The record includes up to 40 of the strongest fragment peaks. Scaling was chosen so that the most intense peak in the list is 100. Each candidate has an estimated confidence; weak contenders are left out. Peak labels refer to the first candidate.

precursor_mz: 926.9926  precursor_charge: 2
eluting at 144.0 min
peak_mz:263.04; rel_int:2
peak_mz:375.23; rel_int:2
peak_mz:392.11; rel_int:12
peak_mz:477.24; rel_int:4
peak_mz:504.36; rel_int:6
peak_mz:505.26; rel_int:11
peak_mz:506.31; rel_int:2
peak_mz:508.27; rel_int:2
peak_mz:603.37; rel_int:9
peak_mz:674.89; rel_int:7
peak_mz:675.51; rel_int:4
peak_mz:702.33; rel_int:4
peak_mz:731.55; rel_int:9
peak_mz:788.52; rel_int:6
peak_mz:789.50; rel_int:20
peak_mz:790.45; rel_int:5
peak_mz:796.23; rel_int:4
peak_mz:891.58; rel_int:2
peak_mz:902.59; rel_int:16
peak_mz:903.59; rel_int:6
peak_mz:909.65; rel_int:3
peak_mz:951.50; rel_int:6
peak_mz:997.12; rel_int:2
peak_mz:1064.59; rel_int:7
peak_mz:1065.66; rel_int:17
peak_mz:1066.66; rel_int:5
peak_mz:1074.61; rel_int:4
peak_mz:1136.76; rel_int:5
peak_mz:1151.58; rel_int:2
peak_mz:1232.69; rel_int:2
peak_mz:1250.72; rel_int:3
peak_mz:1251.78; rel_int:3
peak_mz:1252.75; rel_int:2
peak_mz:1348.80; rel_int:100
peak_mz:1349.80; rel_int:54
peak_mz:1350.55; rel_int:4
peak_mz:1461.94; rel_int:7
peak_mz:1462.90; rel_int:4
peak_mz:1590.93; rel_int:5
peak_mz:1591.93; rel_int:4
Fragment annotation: b3 at 392.11, a4 at 477.24, y4 at 504.36, b4 at 505.26, b4 13C at 506.31, y5 at 603.37, y12^2 at 674.89, y6 at 702.33, y13^2 at 731.55, b7 at 788.52, y7 at 789.50, y7 13C at 790.45, y14^2 at 796.23, y8 at 902.59, y8 13C at 903.59, b8 at 951.50, b9 at 1064.59, y9 at 1065.66, y9 13C at 1066.66, y10 at 1136.76, b10 at 1151.58, b11-H2O at 1232.69, b11 at 1250.72, y11 at 1251.78, y11 13C at 1252.75, y12 at 1348.80, y13 at 1461.94, y13 13C at 1462.90, y14 at 1590.93, y14 13C at 1591.93
Candidate: YVELPDAYISVVESLR (very high, 99%)
PTMs: none
Calculated monoisotopic mass: 1851.9618 Da
Intensity explained: 79%
Bonds covered: 11 of 15
Protein match: CTP synthase (pyrG, P13242)
Protein's organism: Bacillus subtilis
Order not shown by the fragments: Y1-V2, E13-R16

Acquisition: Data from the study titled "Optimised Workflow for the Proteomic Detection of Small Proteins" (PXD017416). Sample: Bacillus subtilis subsp. subtilis str. 168. The sample: strain: 168 trp+; material: cells; extract: trypsin digest; method: LTQ Orbitrap Elite, CID. The protein sample was treated with trypsin for digestion. Tandem mass spectra were obtained by CID. MS2 resolution: low (0.5 m/z tolerance).